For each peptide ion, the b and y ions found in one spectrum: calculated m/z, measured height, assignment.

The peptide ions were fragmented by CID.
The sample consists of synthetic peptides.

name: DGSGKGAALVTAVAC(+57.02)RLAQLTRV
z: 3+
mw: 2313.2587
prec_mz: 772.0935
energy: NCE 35
mz_values: [445.204, 478.804, 558.819, 573.263, 594.338, 616.378, 643.872, 644.300, 679.390, 679.840, 687.415, 729.914, 757.384, 757.891, 779.448, 800.499, 835.990, 849.951, 856.452, 871.509, 907.027, 913.981, 935.538, 999.586, 1028.537, 1071.612, 1099.097, 1100.123]
intensity_values: [2, 1, 1, 2, 2, 1, 2, 2, 2, 2, 1, 6, 5, 2, 5, 1, 14, 1, 2, 22, 16, 2, 100, 6, 6, 1, 3, 12]
label: ["b(5)", "y(8)^2", "y(9)^2", "b(7)", "y(10)^2", "y(5)", "y(11)^2", "b(8)", "y(12)^2", "b(15)^2", "y(6)", "y(13)^2", "b(9)", "b(16)^2", "y(14)^2", "y(7)", "y(15)^2", "b(18)^2", "b(10)", "y(16)^2", "y(17)^2", "b(19)^2", "y(18)^2", "y(19)^2", "b(12)", "y(21)^2", "b(22)^2", "y(22)^2"]

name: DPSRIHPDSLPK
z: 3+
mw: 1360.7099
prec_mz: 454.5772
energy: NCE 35
mz_values: [244.166, 328.684, 353.685, 402.212, 444.282, 503.241, 559.309, 575.322, 608.309, 656.361, 706.363]
intensity_values: [11, 100, 28, 11, 11, 11, 28, 11, 11, 33, 33]
label: ["y(2)", "y(6)^2", "b(6)^2", "b(7)^2", "y(4)", "b(9)^2", "y(5)", "y(10)^2", "b(11)^2", "y(6)", "b(6)"]

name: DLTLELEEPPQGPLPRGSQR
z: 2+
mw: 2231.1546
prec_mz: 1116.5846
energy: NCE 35
mz_values: [447.231, 572.293, 596.831, 645.357, 685.377, 700.385, 709.879, 814.419, 830.942, 893.473, 895.463, 910.522, 943.462, 952.005, 967.543, 1002.529, 1059.071, 1095.602, 1289.707, 1532.784, 1785.938]
intensity_values: [4, 2, 4, 71, 2, 7, 15, 2, 12, 3, 3, 2, 3, 4, 3, 2, 100, 3, 17, 1, 2]
label: ["y(4)", "b(5)", "y(11)^2", "y(12)^2", "b(6)", "y(6)", "y(13)^2", "b(7)", "y(15)^2", "b(16)^2", "y(16)^2", "y(8)", "b(8)", "y(17)^2", "y(9)", "y(18)^2", "y(19)^2", "y(10)", "y(12)", "b(14)", "b(16)"]

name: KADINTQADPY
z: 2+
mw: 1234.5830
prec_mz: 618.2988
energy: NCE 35
mz_values: [279.134, 394.161, 428.250, 465.198, 479.235, 527.762, 542.293, 593.257, 643.341, 694.304, 771.400, 808.347, 842.437, 921.431, 957.464, 1107.495]
intensity_values: [52, 10, 4, 2, 3, 30, 4, 4, 3, 3, 7, 6, 16, 1, 100, 1]
label: ["y(2)", "y(3)", "b(4)", "y(4)", "b(9)^2", "b(10)^2", "b(5)", "y(5)", "b(6)", "y(6)", "b(7)", "y(7)", "b(8)", "y(8)", "b(9)", "y(10)"]

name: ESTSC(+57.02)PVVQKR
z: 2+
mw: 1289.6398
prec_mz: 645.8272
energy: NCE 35
mz_values: [303.214, 363.735, 431.272, 443.750, 487.266, 530.341, 537.790, 565.192, 581.306, 629.409, 726.462, 886.493, 973.525, 1074.572, 1116.535]
intensity_values: [7, 4, 24, 9, 15, 20, 26, 6, 28, 7, 100, 22, 11, 6, 4]
label: ["y(2)", "y(6)^2", "y(3)", "y(7)^2", "y(8)^2", "y(4)", "y(9)^2", "b(5)", "y(10)^2", "y(5)", "y(6)", "y(7)", "y(8)", "y(9)", "b(10)"]

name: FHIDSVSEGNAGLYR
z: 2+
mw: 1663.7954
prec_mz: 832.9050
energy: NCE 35
mz_values: [285.135, 338.182, 398.219, 440.220, 451.266, 458.214, 508.288, 513.246, 579.325, 600.278, 607.775, 664.318, 690.841, 693.368, 699.346, 745.849, 750.389, 759.371, 786.378, 879.432, 915.421, 966.464, 972.442, 1065.532, 1086.485, 1152.564, 1157.522, 1214.544, 1267.591, 1327.628, 1380.675, 1490.691]
intensity_values: [48, 5, 31, 1, 4, 2, 13, 20, 12, 11, 3, 1, 4, 8, 45, 1, 47, 31, 12, 25, 22, 100, 6, 20, 8, 34, 12, 5, 60, 10, 70, 9]
label: ["b(2)", "y(2)", "b(3)", "y(8)^2", "y(3)", "b(8)^2", "y(4)", "b(4)", "y(5)", "b(5)", "b(12)^2", "b(13)^2", "y(13)^2", "y(6)", "b(6)", "b(14)^2", "y(7)", "y(14)^2", "b(7)", "y(8)", "b(8)", "y(9)", "b(9)", "y(10)", "b(10)", "y(11)", "b(11)", "b(12)", "y(12)", "b(13)", "y(13)", "b(14)"]

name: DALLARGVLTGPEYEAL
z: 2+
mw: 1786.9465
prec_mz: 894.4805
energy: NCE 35
mz_values: [300.155, 398.737, 413.239, 484.277, 495.245, 582.840, 624.288, 640.378, 647.362, 652.846, 688.364, 697.399, 721.340, 728.893, 744.906, 778.362, 793.415, 796.468, 801.448, 828.933, 836.967, 879.409, 909.552, 992.494, 1010.599, 1067.621, 1091.562, 1148.583, 1164.674, 1293.716, 1304.684, 1375.722, 1456.779, 1488.806]
intensity_values: [2, 2, 3, 3, 6, 2, 3, 13, 10, 2, 3, 5, 22, 12, 6, 63, 48, 76, 9, 100, 21, 57, 80, 57, 77, 27, 5, 11, 2, 14, 5, 5, 9, 1]
label: ["b(3)", "b(8)^2", "b(4)", "b(5)", "y(4)", "b(12)^2", "y(5)", "b(6)", "b(13)^2", "y(12)^2", "y(13)^2", "b(7)", "y(6)", "b(14)^2", "y(14)^2", "y(7)", "b(15)^2", "b(8)", "y(15)^2", "b(16)^2", "y(16)^2", "y(8)", "b(9)", "y(9)", "b(10)", "b(11)", "y(10)", "y(11)", "b(12)", "b(13)", "y(12)", "y(13)", "b(14)", "y(14)"]

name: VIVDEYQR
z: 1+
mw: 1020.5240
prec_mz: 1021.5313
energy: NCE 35
mz_values: [427.255, 466.241, 556.298, 595.283, 710.310, 719.361, 809.379, 847.420]
intensity_values: [1, 23, 4, 100, 3, 2, 8, 2]
label: ["b(4)", "y(3)", "b(5)", "y(4)", "y(5)", "b(6)", "y(6)", "b(7)"]

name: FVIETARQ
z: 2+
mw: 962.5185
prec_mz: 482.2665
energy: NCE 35
mz_values: [147.076, 247.144, 303.178, 359.198, 360.228, 374.215, 408.732, 409.232, 475.262, 489.271, 590.318, 604.305, 661.356, 717.389, 816.457, 817.457]
intensity_values: [3, 45, 5, 17, 14, 11, 2, 3, 22, 3, 5, 37, 2, 100, 1, 16]
label: ["y(1)", "b(2)", "y(2)", "y(6)^2", "b(3)", "y(3)", "y(7)^2", "b(7)^2", "y(4)", "b(4)", "b(5)", "y(5)", "b(6)", "y(6)", "y(7)", "b(7)"]